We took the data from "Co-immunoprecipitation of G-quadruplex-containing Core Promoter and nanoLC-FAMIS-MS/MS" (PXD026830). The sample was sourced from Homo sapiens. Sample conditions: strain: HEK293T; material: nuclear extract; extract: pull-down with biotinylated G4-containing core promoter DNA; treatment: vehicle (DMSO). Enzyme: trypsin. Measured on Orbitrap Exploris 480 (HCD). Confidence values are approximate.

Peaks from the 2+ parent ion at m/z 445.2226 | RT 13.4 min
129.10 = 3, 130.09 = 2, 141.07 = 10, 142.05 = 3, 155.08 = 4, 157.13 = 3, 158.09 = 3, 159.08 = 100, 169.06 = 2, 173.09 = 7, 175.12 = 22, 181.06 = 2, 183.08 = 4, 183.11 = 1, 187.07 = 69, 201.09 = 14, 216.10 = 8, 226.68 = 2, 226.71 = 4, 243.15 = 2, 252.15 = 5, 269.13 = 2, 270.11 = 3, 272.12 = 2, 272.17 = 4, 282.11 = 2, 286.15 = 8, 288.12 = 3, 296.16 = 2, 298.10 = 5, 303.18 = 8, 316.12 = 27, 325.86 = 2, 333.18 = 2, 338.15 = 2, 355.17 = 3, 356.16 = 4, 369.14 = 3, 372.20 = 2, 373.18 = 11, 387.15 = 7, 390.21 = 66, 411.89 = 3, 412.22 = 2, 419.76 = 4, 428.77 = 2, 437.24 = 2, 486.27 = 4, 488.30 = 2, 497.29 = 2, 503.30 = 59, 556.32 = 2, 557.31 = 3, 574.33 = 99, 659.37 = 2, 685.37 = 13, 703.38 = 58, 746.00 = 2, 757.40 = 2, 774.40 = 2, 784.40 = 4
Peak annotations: 175.12 -> y1+ +R | 303.18 -> y2+ +Q | 390.21 -> y3+ +S | 503.30 -> y4+ +L | 252.15 -> y4++ | 574.33 -> y5+ +A | 703.38 -> y6+ +E | 187.07 -> b2+ +DA | 316.12 -> b3+ +E | 387.15 -> b4+ +A | 158.09 -> y1-NH3+ | 286.15 -> y2-NH3+ | 372.20 -> y3-H2O+ | 373.18 -> y3-NH3+ | 243.15 -> y4-H2O++ | 556.32 -> y5-H2O+ | 557.31 -> y5-NH3+ | 685.37 -> y6-H2O+ | 169.06 -> b2-H2O+ | 298.10 -> b3-H2O+ | 369.14 -> b4-H2O+ | 159.08 -> a2+ | 288.12 -> a3+ | 173.09 -> int(AE-CO) | 183.08 -> int(AE-H2O) | 201.09 -> int(AE) | 216.10 -> int(SQ) | 272.12 -> int(AEA)
Likeliest peptide: DAEALSQR
Conf.: 0.99
Modified residues: none | Error: +0.6 ppm | Bonds covered: 6 of 7 | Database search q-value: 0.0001 | Protein match: Myosin-10 (MYH10, P35580) | Protein positions: 1400-1407 | Species: Homo sapiens | Order not shown by the fragments: D1-A2